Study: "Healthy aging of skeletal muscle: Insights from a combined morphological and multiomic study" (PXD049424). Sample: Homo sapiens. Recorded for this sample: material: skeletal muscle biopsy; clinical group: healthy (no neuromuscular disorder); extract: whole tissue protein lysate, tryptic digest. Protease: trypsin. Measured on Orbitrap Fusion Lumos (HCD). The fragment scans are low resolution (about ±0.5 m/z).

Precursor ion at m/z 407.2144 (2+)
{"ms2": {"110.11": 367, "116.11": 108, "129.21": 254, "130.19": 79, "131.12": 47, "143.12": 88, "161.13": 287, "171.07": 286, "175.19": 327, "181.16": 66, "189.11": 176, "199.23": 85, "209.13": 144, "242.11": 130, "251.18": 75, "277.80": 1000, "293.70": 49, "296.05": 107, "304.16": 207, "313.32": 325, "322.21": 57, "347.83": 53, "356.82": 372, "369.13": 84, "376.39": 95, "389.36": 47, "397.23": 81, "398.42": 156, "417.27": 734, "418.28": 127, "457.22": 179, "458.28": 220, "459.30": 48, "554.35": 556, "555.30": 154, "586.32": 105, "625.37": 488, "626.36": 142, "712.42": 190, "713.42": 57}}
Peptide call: TSAHLER (99%)
PTMs: none
Molecular formula: C33H56N12O12
Theoretical neutral mass: 812.4141 Da
Precursor error: +0.2 ppm
Share of listed intensity explained: 77%
Neutral mass: 812.414 Da
Fragment ions: 110.11 = imm H; 161.13 = a2; 171.07 = b2-H2O; 175.19 = y1; 189.11 = b2; 199.23 = b4++; 242.11 = b3-H2O; 277.80 = y4++; 304.16 = y2; 313.32 = y5++; 347.83 = y6-H2O++; 356.82 = y6++; 397.23 = b4; 398.42 = precursor-H2O++; 417.27 = y3; 418.28 = y3 isotope; 554.35 = y4; 555.30 = y4 isotope; 625.37 = y5; 626.36 = y5 isotope; 712.42 = y6; 713.42 = y6 isotope